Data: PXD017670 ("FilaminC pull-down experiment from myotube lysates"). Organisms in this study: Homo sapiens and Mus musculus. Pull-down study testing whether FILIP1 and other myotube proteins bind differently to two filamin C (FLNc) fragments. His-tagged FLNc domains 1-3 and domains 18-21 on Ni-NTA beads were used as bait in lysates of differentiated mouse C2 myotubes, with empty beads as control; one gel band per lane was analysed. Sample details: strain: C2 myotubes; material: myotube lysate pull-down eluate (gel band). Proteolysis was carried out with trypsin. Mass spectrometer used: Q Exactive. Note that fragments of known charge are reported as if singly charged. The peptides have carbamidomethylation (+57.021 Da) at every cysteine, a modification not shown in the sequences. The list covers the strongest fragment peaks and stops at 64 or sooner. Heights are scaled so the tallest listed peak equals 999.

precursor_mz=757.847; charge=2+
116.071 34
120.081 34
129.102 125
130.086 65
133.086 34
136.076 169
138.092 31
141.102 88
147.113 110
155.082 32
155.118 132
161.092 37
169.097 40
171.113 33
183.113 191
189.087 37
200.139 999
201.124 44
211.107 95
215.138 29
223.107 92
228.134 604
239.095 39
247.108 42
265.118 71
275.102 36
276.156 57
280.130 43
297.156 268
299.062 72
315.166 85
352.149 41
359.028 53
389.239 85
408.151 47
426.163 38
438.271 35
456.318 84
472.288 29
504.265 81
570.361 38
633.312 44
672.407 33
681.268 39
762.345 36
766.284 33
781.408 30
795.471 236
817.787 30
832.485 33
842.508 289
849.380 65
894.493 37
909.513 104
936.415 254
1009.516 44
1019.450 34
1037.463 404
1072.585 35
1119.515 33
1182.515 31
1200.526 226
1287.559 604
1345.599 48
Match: NLSYTSSEEDLEK
Match confidence: 99%
Calculated mass: 1513.6784 Da
Intensity explained: 70%
Protein: Probable RNA-binding protein 19 (Rbm19, Q8R3C6)
Location: 406-418
Precursor neutral mass: 1513.679 Da
Order taken from the database: N1-L2
Marked peaks: {"129.102": "y(1)-H2O", "130.086": "y(1)-NH3", "136.076": "imm(Y)", "147.113": "y(1)", "161.092": "internal TS-CO", "183.113": "internal LS-H2O", "189.087": "internal TS", "200.139": "a(2)", "201.124": "internal LS", "211.107": "b(2)-NH3", "228.134": "b(2)", "247.108": "internal YT-H2O", "265.118": "internal YT", "276.156": "y(2)", "297.156": "b(3)-H2O", "315.166": "b(3)", "352.149": "internal SYT", "389.239": "y(3)", "504.265": "y(4)", "633.312": "y(5)", "762.345": "y(6)", "849.380": "y(7)", "936.415": "y(8)", "1019.450": "y(9)-H2O", "1037.463": "y(9)", "1182.515": "y(10)-H2O", "1200.526": "y(10)", "1287.559": "y(11)"}